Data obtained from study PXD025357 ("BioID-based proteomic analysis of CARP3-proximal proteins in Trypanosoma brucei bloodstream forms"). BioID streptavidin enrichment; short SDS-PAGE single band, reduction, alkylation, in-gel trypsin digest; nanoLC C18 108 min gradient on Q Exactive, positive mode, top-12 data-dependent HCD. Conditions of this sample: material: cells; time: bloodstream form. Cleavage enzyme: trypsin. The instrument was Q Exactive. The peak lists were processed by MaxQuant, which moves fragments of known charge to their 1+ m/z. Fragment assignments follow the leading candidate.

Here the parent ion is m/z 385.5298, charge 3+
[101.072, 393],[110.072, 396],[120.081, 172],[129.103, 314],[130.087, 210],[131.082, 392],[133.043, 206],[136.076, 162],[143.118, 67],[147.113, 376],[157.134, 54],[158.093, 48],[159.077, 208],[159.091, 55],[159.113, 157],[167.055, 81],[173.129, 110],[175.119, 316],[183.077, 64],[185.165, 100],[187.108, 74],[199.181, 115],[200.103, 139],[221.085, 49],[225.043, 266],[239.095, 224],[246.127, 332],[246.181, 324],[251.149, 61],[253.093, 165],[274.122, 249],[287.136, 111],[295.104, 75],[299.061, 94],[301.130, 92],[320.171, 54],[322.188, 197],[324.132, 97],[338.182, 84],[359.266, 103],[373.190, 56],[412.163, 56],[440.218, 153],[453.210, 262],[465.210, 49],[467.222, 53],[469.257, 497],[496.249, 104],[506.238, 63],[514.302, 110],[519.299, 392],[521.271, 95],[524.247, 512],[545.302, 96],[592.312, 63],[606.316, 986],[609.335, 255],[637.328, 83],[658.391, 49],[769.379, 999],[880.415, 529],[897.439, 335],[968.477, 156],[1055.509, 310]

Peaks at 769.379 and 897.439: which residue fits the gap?
The distance between the peaks is 128.060, which fits the residue mass of glutamine (Q), 128.059.

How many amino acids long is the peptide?
9 residues long.

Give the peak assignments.
175.119 y1 +R, 322.188 y2 +F, 469.257 y3 +F, 606.316 y4 +H, 769.379 y5 +Y, 897.439 y6 +Q, 968.477 y7 +A, 1055.509 y8 +S, 187.108 b2 +VS, 158.093 y1-NH3, 880.415 y6-NH3, 159.113 a2, 131.082 SA-CO internal, 159.077 SA internal, 200.103 AQ internal, 287.136 SAQ internal, 301.130 YH internal, 101.072 Imm-Q, 110.072 Imm-H, 120.081 Imm-F, 136.076 Imm-Y

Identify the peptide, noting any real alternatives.
* VSAQYHFFR	99%

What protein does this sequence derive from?
Eukaryotic translation initiation factor 4E, putative (Tb11.18.0004, Q386T3), residues 91 to 99.

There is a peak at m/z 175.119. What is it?
The peak at m/z 175.119 comes from y1, that is, the last residue (R), charge 1+.